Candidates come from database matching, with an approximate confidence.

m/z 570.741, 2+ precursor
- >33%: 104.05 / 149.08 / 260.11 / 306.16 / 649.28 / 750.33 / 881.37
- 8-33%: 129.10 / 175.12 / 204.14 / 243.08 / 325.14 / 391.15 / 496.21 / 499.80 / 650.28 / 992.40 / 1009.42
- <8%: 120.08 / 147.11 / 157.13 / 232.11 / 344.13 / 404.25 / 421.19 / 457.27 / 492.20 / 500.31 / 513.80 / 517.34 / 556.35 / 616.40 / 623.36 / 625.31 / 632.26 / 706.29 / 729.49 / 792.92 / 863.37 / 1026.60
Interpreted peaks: 175.12 (y1), 306.16 (y2), 421.19 (y3), 649.28 (y5), 325.14 (y5^2), 750.33 (y6), 881.37 (y7), 260.11 (b2), 391.15 (b3), 492.20 (b4), 632.26 (y5-NH3), 863.37 (y7-H2O), 992.40 (y8-NH3), 496.21 (y8-H2O^2), 243.08 (b2-NH3), 232.11 (a2), 344.13 (PMD internal), 104.05 (Imm-M)
Suggested sequence: MQMTPMDMR
Confidence: 0.99
Modified residues: none | Formula: C44H77N13O14S4 | Backbone bonds with an ion: 6 of 8 | Taxon: Acididesulfobacillus acetoxydans | Residues the ladder does not order: M1-Q2, P5-M6

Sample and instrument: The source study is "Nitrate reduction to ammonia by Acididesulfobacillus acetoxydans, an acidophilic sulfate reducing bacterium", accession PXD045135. The biological material was derived from Acididesulfobacillus acetoxydans. The proteins underwent trypsin digestion. Peptides were fragmented with HCD and the spectra were recorded on Orbitrap Exploris 480.